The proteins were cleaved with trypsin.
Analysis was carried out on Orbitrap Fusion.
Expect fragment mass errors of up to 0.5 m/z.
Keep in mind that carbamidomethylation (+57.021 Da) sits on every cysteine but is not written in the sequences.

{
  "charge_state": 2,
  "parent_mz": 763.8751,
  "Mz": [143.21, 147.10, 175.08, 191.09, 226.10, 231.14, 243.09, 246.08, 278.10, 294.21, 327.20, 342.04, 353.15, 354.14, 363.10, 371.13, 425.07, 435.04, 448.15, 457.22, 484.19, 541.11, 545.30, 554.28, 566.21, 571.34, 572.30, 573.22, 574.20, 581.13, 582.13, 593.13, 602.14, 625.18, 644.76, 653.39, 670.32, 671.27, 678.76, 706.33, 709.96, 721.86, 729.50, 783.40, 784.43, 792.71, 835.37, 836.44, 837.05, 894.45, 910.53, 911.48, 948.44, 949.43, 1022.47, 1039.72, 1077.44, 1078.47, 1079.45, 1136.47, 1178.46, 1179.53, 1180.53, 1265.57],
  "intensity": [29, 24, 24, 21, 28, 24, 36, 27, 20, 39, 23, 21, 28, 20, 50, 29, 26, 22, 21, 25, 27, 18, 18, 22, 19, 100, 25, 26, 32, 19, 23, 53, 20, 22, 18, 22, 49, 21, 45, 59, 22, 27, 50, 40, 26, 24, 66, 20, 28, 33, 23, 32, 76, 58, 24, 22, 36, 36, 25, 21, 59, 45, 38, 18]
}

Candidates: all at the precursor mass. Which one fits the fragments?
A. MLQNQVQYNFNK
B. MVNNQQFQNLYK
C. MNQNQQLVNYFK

Chosen: C (MNQNQQLVNYFK). Looking at matched b and y ions, we get 2 for A, 2 for B and 9 for C.

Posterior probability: 99%
Peak labels:
y1 147.10
b2 246.08
y2 294.21
y3 457.22
y4-NH3 554.28
y4 571.34
y4 isotope 572.30
y5-NH3 653.39
y5 670.32
y5 isotope 671.27
y6 783.40
y6 isotope 784.43
y7 911.48
y8-NH3 1022.47